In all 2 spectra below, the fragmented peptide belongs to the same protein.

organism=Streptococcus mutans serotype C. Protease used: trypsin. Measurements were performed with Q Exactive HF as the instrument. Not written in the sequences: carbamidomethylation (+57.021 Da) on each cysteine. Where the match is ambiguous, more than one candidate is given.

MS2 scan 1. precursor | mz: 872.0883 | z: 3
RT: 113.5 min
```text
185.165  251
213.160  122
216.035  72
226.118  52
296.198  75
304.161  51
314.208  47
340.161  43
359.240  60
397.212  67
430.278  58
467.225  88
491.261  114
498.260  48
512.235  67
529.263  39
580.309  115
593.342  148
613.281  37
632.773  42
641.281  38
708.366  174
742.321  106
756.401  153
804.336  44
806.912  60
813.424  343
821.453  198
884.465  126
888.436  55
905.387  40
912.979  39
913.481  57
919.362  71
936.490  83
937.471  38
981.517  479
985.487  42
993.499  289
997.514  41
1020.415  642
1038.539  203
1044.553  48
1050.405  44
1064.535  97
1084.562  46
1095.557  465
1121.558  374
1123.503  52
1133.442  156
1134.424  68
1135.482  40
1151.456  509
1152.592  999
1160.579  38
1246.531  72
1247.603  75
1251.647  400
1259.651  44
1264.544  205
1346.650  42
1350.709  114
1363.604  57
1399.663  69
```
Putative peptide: TPLADDEYDMIVVGGGPAGYYAAIR (confident, 99%)
Fragment matches:
```text
185.165  251 ?
213.160  122 ?
216.035  72 ?
226.118  52 int. GPA
296.198  75 ?
304.161  51 ?
314.208  47 ?
340.161  43 ?
359.240  60 y3
397.212  67 ?
430.278  58 y4
467.225  88 ?
491.261  114 y9++
498.260  48 b5
512.235  67 int. PLADD
529.263  39 ?
580.309  115 ?
593.342  148 y5
613.281  37 b6
632.773  42 ?
641.281  38 int. PLADDE
708.366  174 ?
742.321  106 b7
756.401  153 y6
804.336  44 ?
806.912  60 ?
813.424  343 y7
821.453  198 ?
884.465  126 y8
888.436  55 ?
905.387  40 b8
912.979  39 ?
913.481  57 ?
919.362  71 ?
936.490  83 ?
937.471  38 ?
981.517  479 y9
985.487  42 ?
993.499  289 ?
997.514  41 ?
1020.415  642 b9
1038.539  203 y10
1044.553  48 ?
1050.405  44 ?
1064.535  97 ?
1084.562  46 ?
1095.557  465 y11
1121.558  374 ?
1123.503  52 ?
1133.442  156 b10-H2O
1134.424  68 ?
1135.482  40 ?
1151.456  509 b10
1152.592  999 y12
1160.579  38 ?
1246.531  72 b11-H2O
1247.603  75 ?
1251.647  400 y13
1259.651  44 ?
1264.544  205 b11
1346.650  42 ?
1350.709  114 y14
1363.604  57 b12
1399.663  69 ?
```
Likely interfering peptide: VITVDNVSPLLDHHNAVYVFMGAGDIQLYER, 4+, precursor 872.19. Ions: b2 213.160, y2 304.161, b3 314.208, y3 467.225, y4 580.309, y5 708.366, y6 821.453, y8 993.499, y9 1064.535, y10 1121.558, y12 1399.663

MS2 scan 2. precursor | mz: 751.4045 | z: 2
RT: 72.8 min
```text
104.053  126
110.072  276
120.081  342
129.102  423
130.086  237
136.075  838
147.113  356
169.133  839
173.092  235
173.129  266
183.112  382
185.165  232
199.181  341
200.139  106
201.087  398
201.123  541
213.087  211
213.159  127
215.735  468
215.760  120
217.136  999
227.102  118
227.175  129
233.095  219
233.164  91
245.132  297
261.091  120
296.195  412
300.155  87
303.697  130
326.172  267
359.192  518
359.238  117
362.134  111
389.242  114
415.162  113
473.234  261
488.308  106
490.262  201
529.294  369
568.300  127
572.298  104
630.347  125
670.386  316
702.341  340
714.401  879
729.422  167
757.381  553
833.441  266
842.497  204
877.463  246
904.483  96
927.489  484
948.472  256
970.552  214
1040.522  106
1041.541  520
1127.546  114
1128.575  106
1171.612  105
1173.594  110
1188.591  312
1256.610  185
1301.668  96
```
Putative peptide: VTIFNGLGQVNPDK (confident, 99%)
Fragment matches:
```text
104.053  126 ?
110.072  276 ?
120.081  342 imm(F)
129.102  423 y1-H2O
130.086  237 y1-NH3
136.075  838 ?
147.113  356 y1
169.133  839 ?
173.092  235 ?
173.129  266 a2
183.112  382 b2-H2O
185.165  232 ?
199.181  341 ?
200.139  106 ?
201.087  398 ?
201.123  541 b2
213.087  211 ?
213.159  127 ?
215.735  468 ?
215.760  120 ?
217.136  999 ?
227.102  118 ?
227.175  129 ?
233.095  219 ?
233.164  91 ?
245.132  297 ?
261.091  120 ?
296.195  412 b3-H2O
300.155  87 ?
303.697  130 ?
326.172  267 ?
359.192  518 y3
359.238  117 ?
362.134  111 ?
389.242  114 ?
415.162  113 ?
473.234  261 y4
488.308  106 ?
490.262  201 ?
529.294  369 ?
568.300  127 ?
572.298  104 y5
630.347  125 ?
670.386  316 ?
702.341  340 ?
714.401  879 ?
729.422  167 ?
757.381  553 y7
833.441  266 ?
842.497  204 ?
877.463  246 ?
904.483  96 ?
927.489  484 y9
948.472  256 ?
970.552  214 ?
1040.522  106 ?
1041.541  520 y10
1127.546  114 ?
1128.575  106 ?
1171.612  105 ?
1173.594  110 ?
1188.591  312 y11
1256.610  185 ?
1301.668  96 y12
```
Likely interfering peptide: IMESYYPEVLEK, 2+, precursor 750.87. Ions: b2 245.132, y4 488.308, y6 714.401, y7 877.463, y8 1040.522

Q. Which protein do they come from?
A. Dihydrolipoyl dehydrogenase (lpdA, A0AAX1K1Q3).

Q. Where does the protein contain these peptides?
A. TPLADDEYDMIVVGGGPAGYYAAIR (118-142), VTIFNGLGQVNPDK (229-242).

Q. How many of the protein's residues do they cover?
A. The covered part amounts to 39 of 581 residues (7%).